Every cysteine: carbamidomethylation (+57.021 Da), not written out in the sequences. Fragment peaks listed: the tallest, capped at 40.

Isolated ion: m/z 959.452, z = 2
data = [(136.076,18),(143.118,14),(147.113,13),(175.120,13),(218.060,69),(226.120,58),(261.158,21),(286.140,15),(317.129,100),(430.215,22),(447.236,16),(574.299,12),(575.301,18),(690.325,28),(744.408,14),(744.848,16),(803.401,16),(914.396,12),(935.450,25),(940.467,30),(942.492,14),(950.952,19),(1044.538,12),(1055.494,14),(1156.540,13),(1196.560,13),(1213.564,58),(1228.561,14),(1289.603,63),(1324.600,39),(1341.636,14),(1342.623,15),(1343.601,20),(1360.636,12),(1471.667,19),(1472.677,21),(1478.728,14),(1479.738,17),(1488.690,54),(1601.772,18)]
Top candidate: GCVIFQGTDHIDQWNK
Certainty: near certain, 99%
Molecular formula: C84H124N24O26S
Monoisotopic mass: 1916.8839 Da
Share of listed intensity explained: 62%
Bonds covered: 14 of 15
Protein match: Mitogen-activated protein kinase 9 (MAPK9, P45984)
Protein positions: 221-236
Organism: Homo sapiens
Explained peaks: y1 (147.113), b2 (218.060), y2 (261.158), b3 (317.129), b4 (430.215), y3 (447.236), y4 (575.301), y5 (690.325), y12^2+ (744.848), y6 (803.401), y7 (940.467), y8 (1055.494), y9 (1156.540), y10 (1213.564), y11-17 (1324.600), y11 (1341.636), b12 (1343.601), b13 (1471.667), b13 M+1 (1472.677), y12 (1488.690), y13 (1601.772)

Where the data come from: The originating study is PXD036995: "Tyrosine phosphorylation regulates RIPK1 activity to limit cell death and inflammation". The sample under study is from Homo sapiens. Recorded for this sample: strain: HEK293T; material: cells; genotype: overexpression of Flag-tagged human RIPK1; treatment: anti-Flag pull-down of Flag-RIPK1; extract: anti-Flag immunoprecipitate, in-gel tryptic digest. Digestion of the proteins employed trypsin. Measured on Orbitrap Fusion (HCD).